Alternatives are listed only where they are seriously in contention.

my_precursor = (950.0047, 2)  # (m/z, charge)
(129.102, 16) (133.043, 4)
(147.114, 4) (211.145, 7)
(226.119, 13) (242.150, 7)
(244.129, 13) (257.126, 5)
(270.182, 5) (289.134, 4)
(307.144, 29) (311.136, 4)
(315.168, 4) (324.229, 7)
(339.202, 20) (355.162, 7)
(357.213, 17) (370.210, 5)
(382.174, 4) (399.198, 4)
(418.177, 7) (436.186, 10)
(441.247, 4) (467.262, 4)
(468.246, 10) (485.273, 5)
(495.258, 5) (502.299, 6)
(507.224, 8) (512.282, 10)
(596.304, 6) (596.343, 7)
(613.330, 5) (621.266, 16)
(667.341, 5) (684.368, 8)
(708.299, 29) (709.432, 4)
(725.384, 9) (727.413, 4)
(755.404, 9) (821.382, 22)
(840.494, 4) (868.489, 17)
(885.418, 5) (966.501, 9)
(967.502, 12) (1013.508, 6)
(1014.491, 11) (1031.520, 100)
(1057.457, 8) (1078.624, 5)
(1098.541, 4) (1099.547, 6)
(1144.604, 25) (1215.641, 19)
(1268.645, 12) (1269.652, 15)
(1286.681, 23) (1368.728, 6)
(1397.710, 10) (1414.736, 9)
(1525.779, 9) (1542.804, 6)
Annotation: 147.114 y1 +K, 307.144 y2 +C[+57.0215], 436.186 y3 +E, 507.224 y4 +A, 621.266 y5 +N, 708.299 y6 +S, 821.382 y7 +L, 1031.520 y9 +PL, 1144.604 y10 +L, 1215.641 y11 +A, 1286.681 y12 +A, 1414.736 y13 +Q, 1542.804 y14 +Q, 244.129 b2 +DK, 357.213 b3 +L, 485.273 b4 +Q, 613.330 b5 +Q, 684.368 b6 +A, 755.404 b7 +A, 868.489 b8 +L, 1078.624 b10 +PL, 129.102 y1-H2O, 289.134 y2-H2O, 418.177 y3-H2O, 1013.508 y9-H2O, 1014.491 y9-NH3, 1269.652 y12-NH3, 1397.710 y13-NH3, 1525.779 y14-NH3, 226.119 b2-H2O, 339.202 b3-H2O, 467.262 b4-H2O, 468.246 b4-NH3, 596.304 b5-NH3, 667.341 b6-NH3, 727.413 a7, 840.494 a8, 211.145 internal LP, 242.150 internal LQ, 257.126 internal QQ, 315.168 internal LSN, 324.229 internal LPL, 370.210 internal LQQ, 399.198 internal QQAA, 441.247 internal LQQA, 596.343 internal PLLSNA, 133.043 immonium C(cam)
Proposed peptide: DKLQQAALPLLSNAEC[+57.0215]K (99%)
Formula: C81H139N23O27S
Error: +0.9 ppm
Backbone bonds with an ion: 14 of 16
Neutral mass: 1897.995 Da

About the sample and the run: Sample source (organism): Homo sapiens. The sample: clinical group: histologically normal; time: adult; material: pancreas; extract: basic reversed-phase peptide fractionation; method: basic reversed-phase fractionation, LTQ Orbitrap Elite; fraction: 16. The peptide ions were fragmented by HCD.